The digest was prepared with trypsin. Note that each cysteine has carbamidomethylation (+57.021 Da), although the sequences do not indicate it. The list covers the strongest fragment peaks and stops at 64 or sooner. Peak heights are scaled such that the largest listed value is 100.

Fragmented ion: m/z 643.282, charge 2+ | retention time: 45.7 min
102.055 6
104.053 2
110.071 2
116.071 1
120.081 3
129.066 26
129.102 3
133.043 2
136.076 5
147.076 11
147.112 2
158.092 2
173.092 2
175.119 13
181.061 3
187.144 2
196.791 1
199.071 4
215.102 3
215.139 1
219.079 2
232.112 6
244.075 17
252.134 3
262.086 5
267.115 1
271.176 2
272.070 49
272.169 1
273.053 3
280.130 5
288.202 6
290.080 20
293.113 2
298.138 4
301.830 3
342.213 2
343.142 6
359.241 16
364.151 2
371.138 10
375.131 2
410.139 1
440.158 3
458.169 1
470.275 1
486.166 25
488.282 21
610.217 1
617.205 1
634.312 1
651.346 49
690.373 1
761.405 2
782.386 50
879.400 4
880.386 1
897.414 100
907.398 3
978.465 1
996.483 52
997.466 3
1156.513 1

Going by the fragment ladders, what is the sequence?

Neutral mass 1284.549 Da (precursor m/z 643.282, 2+).

Starting from water plus a proton (19.018), the y series reads from the C-terminus:
y1 175.119: +156.101 = R
y2 288.202: +113.083 = L/I
y3 359.241: +71.039 = A
y4 488.282: +129.041 = E
y5 651.346: +163.064 = Y
y6 782.386: +131.040 = M
y7 897.414: +115.028 = D
y8 996.483: +99.069 = V
y9 1156.513: +160.030 = C(+57.02)
From: last y ion; to: whole peptide (MH+); difference: 129.04 = E

The match is ECVDMYEALR (calculated mass 1284.548 Da). The mass differences alone cannot distinguish L from I.

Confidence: almost certain
Annotation: 102.055 -> a1+ | 104.053 -> immonium M | 133.043 -> immonium C(cam) | 136.076 -> immonium Y | 158.092 -> y1-NH3+ | 175.119 -> y1+ | 215.102 -> VD internal | 262.086 -> a2+ | 271.176 -> y2-NH3+ | 272.070 -> b2-H2O+ | 288.202 -> y2+ | 290.080 -> b2+ | 293.113 -> YE internal | 342.213 -> y3-NH3+ | 359.241 -> y3+ | 364.151 -> YEA internal | 371.138 -> b3-H2O+ | 375.131 -> CVD internal | 410.139 -> DMY internal | 470.275 -> y4-H2O+ | 486.166 -> b4-H2O+ | 488.282 -> y4+ | 617.205 -> b5-H2O+ | 651.346 -> y5+ | 782.386 -> y6+ | 879.400 -> y7-H2O+ | 880.386 -> y7-NH3+ | 897.414 -> y7+ | 978.465 -> y8-H2O+ | 996.483 -> y8+ | 1156.513 -> y9+